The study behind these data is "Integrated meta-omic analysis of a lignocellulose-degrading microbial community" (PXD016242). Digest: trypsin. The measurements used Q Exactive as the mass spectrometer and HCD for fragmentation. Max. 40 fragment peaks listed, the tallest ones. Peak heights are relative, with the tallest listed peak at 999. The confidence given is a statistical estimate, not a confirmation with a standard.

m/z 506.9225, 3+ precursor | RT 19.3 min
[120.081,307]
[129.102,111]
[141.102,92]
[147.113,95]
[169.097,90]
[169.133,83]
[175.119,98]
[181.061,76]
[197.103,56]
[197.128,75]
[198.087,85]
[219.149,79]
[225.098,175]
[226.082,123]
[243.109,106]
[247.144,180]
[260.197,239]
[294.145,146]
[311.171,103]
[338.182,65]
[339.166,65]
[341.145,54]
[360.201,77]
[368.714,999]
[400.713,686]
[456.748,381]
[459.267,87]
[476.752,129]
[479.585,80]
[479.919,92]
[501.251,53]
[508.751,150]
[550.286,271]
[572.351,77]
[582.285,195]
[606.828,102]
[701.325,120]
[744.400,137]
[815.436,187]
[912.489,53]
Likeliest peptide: QNIFTDPQRPM(ox)R 90%
PTMs: oxidation on M11
Elemental formula: C64H103N21O20S
Error: +3.1 ppm
Backbone bonds with an ion: 5 of 11
Fragment annotation:
mz,ion
120.081,immonium F
175.119,y1
225.098,b2-H2O
226.082,b2-NH3
243.109,b2
338.182,b3-H2O
339.166,b3-NH3
341.145,int DPQ
368.714,y6-CH4SO++
400.713,y6++
476.752,y8-CH4SO++
508.751,y8++
550.286,y9-CH4SO++
582.285,y9++
701.325,b6-H2O